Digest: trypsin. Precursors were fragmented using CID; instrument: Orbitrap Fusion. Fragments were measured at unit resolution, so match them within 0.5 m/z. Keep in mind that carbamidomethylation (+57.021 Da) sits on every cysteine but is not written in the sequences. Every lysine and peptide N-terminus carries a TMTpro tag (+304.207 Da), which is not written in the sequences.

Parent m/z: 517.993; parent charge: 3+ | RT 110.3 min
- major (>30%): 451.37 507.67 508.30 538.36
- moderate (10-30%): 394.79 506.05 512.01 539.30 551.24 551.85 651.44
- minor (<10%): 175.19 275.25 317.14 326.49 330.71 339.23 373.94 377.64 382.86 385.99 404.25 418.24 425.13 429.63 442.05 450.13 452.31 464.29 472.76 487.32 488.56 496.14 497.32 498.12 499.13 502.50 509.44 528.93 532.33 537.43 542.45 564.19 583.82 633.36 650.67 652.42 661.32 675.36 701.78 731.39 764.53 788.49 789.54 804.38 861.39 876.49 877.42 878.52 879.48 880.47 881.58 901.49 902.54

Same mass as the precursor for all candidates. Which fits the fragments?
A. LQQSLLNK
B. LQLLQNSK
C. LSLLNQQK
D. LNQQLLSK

D - LNQQLLSK.

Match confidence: 0.99
Explained peaks:
ion	m/z
y4^2	382.86
b4^2	394.79
b1	418.24
y1	451.37
y1 13C	452.31
b6^2	507.67
precursor-18^3	512.01
y2	538.36
y2 13C	539.30
b7^2	551.24
y3-18	633.36
y3	651.44
y3 13C	652.42
y4	764.53
b4	788.49
b4 13C	789.54
b5	901.49
b5 13C	902.54